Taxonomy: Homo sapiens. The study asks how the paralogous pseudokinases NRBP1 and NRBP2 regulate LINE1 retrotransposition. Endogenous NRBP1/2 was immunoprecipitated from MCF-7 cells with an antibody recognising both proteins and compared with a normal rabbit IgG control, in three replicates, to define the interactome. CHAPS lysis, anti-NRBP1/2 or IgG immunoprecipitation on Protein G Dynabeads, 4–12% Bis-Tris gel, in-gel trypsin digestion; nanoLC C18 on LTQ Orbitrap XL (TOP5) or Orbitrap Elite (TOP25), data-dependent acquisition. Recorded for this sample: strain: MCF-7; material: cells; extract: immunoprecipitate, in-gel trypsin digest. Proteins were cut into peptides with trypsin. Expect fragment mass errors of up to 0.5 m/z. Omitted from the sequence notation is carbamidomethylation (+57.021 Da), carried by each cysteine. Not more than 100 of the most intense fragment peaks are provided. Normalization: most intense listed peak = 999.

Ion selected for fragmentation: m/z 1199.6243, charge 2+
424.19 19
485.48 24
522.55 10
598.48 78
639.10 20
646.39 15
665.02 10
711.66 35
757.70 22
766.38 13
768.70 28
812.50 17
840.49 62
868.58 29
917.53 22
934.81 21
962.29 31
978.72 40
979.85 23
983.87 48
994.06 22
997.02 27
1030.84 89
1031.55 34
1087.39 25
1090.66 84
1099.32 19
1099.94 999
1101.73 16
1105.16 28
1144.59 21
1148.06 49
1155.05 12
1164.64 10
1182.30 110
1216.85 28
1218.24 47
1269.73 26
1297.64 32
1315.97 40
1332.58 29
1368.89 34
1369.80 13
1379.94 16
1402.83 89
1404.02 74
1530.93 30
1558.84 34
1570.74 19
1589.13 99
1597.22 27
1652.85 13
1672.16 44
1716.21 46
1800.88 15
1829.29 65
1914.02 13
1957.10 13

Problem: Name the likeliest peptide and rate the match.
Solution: VTPGSGALQGQSVSVW(kyn)ELLFYR (0.90)

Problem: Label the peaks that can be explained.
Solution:
  485.48 y3
  598.48 y4
  711.66 y5
  1030.84 y7
  1216.85 y9
  1315.97 y10
  1402.83 y11
  1829.29 y15
  1099.94 y20++
  868.58 b10
  1269.73 b14
  1368.89 b15
  1558.84 b16
  1090.66 y20-H2O++
  978.72 b11-H2O
  979.85 b11-H2O 13C
  1369.80 b15 13C
  1404.02 y11 13C

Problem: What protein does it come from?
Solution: Epiplakin (EPPK1, P58107), residues 2440 to 2461.

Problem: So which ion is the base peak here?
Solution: What appears at m/z 1099.94 is y20++, namely the last 20 residues (PGSGALQGQSVSVWELLFYR), charge 2+.